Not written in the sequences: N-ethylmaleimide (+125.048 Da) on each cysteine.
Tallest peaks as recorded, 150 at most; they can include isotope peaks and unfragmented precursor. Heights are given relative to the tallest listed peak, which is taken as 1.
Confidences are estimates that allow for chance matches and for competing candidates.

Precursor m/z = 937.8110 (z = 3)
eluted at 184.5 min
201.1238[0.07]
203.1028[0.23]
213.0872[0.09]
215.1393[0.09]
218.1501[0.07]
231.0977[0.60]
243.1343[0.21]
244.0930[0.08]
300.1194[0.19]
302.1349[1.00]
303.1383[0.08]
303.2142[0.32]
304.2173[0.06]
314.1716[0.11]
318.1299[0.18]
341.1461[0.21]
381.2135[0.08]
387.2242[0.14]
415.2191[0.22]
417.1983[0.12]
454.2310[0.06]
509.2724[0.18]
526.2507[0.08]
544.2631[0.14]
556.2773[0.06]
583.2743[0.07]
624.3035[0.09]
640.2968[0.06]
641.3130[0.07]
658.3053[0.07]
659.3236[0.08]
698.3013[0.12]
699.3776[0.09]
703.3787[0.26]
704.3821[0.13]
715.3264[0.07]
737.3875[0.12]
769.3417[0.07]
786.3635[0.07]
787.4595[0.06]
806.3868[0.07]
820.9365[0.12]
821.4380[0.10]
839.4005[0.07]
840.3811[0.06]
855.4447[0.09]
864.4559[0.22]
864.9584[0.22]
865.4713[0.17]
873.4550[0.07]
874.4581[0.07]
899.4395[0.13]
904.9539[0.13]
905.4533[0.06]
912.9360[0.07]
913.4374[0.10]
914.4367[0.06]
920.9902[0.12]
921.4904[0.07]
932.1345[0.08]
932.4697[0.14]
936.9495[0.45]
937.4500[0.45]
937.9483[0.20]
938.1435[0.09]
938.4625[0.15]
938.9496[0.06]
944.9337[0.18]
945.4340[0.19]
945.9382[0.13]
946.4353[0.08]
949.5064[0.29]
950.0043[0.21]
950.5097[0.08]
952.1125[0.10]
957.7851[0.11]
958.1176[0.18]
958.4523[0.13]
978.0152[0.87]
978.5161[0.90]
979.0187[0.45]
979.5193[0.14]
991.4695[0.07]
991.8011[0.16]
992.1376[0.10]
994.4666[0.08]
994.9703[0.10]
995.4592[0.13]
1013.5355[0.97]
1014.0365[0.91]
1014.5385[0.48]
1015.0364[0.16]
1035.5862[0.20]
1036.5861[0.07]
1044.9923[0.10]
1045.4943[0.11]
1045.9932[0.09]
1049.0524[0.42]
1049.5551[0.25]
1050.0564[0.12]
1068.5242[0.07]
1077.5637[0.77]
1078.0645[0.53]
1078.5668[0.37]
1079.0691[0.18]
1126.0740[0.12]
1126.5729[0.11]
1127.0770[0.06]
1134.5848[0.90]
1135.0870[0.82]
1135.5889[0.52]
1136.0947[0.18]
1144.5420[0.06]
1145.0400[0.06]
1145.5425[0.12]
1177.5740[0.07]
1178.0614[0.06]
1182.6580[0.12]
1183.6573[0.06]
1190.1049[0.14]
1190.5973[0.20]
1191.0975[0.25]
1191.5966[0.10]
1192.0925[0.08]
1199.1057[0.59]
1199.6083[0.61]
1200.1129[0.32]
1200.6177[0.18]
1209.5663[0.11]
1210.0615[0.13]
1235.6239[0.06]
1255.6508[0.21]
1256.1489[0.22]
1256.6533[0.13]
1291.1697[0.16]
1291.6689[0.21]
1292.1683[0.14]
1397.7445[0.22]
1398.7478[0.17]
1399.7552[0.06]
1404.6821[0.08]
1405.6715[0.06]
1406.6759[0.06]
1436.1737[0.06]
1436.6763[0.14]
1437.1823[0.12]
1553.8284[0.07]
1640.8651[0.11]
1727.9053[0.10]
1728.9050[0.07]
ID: TEALENGAAGGLSSGVSQFGLKLDQYAK
Match probability: 99%
Elemental formula: C122H195N33O43; Mass error: +0.9 ppm; Intensity explained: 73%; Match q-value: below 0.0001; Protein match: Brahma associated protein 155 kDa (mor, Q9VF03); Species: Drosophila melanogaster; Observed mass: 2810.411 Da
Fragment annotation: y2 at 218.1501, y3 at 381.2135, y4 at 509.2724, y5 at 624.3035, y6 at 737.3875, y7 at 865.4713, y9 at 1035.5862, y10 at 1182.6580, y12 at 1397.7445, y12++ at 699.3776, y14 at 1553.8284, y15 at 1640.8651, y15++ at 820.9365, y16 at 1727.9053, y16++ at 864.4559, y17++ at 920.9902, y18++ at 949.5064, y19++ at 978.0152, y20++ at 1013.5355, y21++ at 1049.0524, y22++ at 1077.5637, y23++ at 1134.5848, y24++ at 1199.1057, y25++ at 1255.6508, y26++ at 1291.1697, b2 at 231.0977, b3 at 302.1349, b4 at 415.2191, b5 at 544.2631, b6 at 658.3053, b7 at 715.3264, b8 at 786.3635, y2-NH3 at 201.1238, y16-H2O++ at 855.4447, y23-NH3++ at 1126.0740, y24-H2O++ at 1190.1049, b2-H2O at 213.0872, b5-H2O at 526.2507, b6-H2O at 640.2968, b7-NH3 at 698.3013, b8-NH3 at 769.3417, b9-NH3 at 840.3811, a2 at 203.1028, a4 at 387.2242, int(LE-CO) at 215.1393, int(LE) at 243.1343, int(EN) at 244.0930, int(EAL) at 314.1716, b3 M+1 at 303.1383, y15++ M+1 at 821.4380, y16++ M+1 at 864.9584, y17++ M+1 at 921.4904, y18++ M+1 at 950.0043, y18++ M+2 at 950.5097, y19++ M+1 at 978.5161, y19++ M+2 at 979.0187, y19++ M+3 at 979.5193, y20++ M+1 at 1014.0365, y20++ M+2 at 1014.5385, y20++ M+3 at 1015.0364, y9 M+1 at 1036.5861, y21++ M+1 at 1049.5551, y21++ M+2 at 1050.0564, y22++ M+1 at 1078.0645, y22++ M+2 at 1078.5668, y22++ M+3 at 1079.0691, y23-NH3++ M+1 at 1126.5729, y23-NH3++ M+2 at 1127.0770, y23++ M+1 at 1135.0870, y23++ M+2 at 1135.5889, y23++ M+3 at 1136.0947, y10 M+1 at 1183.6573, y24-H2O++ M+1 at 1190.5973, y24-H2O++ M+2 at 1191.0975, y24-H2O++ M+3 at 1191.5966, y24++ M+1 at 1199.6083, y24++ M+2 at 1200.1129, y24++ M+3 at 1200.6177, y25++ M+1 at 1256.1489, y25++ M+2 at 1256.6533, y26++ M+1 at 1291.6689, y26++ M+2 at 1292.1683, y12 M+1 at 1398.7478, y12 M+2 at 1399.7552, y16 M+1 at 1728.9050

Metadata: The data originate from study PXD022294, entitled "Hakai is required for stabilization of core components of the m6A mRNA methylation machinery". The sample material stems from Drosophila melanogaster. Recorded for this sample: strain: S2R+; material: cells; genotype: control knockdown (lacZ dsRNA). Protease used: trypsin. Instrument used: Q Exactive Plus. Fragmentation used: HCD.